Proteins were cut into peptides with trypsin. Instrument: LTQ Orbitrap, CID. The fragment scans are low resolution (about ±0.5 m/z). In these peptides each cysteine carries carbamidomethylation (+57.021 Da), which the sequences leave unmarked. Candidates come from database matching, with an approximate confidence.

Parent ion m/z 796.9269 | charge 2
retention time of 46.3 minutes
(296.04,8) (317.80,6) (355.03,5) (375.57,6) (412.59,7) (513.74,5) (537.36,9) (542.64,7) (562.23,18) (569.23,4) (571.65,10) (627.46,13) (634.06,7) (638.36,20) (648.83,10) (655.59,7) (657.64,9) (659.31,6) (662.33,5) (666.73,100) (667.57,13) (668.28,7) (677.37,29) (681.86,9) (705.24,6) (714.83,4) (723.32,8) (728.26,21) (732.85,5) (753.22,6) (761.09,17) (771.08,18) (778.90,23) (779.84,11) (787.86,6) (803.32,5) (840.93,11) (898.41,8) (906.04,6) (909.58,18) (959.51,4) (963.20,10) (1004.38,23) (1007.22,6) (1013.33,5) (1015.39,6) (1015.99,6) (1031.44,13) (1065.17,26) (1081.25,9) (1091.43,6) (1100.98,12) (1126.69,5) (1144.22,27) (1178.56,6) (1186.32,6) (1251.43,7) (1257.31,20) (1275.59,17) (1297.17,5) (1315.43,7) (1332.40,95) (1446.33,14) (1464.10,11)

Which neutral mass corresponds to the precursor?
Taking the proton mass 1.00728 off the m/z and then multiplying by 2 gives 1591.839 Da.

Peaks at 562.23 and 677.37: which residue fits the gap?
The difference is 115.14, which corresponds to aspartate (D), residue mass 115.03.

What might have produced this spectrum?
FIGPSSTIIDLMGNK
Estimated confidence: near certain

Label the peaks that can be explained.
mz,ion
537.36,y10-H2O++
562.23,y5
638.36,y12++
659.31,y6-H2O
666.73,y13++
677.37,y6
723.32,y14++
787.86,precursor-H2O++
803.32,b8
898.41,b9-H2O
1004.38,y9
1013.33,b10-H2O
1031.44,b10
1091.43,y10
1126.69,b11-H2O
1178.56,y11
1275.59,y12 or b12
1332.40,y13

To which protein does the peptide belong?
Biotin carboxylase (C8U37_10971, A0A2T5IKF4), residues 102 to 116.

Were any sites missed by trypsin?
Zero.